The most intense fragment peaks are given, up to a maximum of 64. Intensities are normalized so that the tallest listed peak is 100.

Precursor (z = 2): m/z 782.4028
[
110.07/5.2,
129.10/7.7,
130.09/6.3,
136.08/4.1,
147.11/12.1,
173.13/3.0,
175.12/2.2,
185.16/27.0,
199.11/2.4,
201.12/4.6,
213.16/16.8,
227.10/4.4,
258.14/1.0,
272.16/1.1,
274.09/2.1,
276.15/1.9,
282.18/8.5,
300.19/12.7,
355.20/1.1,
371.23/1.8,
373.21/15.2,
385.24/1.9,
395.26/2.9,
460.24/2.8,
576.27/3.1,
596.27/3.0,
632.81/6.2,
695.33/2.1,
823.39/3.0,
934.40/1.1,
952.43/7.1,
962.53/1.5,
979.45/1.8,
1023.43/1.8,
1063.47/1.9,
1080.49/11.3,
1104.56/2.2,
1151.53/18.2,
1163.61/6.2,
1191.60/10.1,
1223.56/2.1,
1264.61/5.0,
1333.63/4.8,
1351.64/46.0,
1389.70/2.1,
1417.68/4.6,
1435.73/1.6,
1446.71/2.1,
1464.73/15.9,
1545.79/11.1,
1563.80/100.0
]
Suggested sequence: none found

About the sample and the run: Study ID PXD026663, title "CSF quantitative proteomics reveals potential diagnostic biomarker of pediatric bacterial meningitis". Taxon: Homo sapiens. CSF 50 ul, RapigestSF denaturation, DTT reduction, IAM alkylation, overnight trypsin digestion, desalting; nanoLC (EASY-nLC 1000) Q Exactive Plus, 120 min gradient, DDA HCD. The sample: material: cerebrospinal fluid. For digestion, trypsin was used. The peak lists were processed by MaxQuant, which moves fragments of known charge to their 1+ m/z.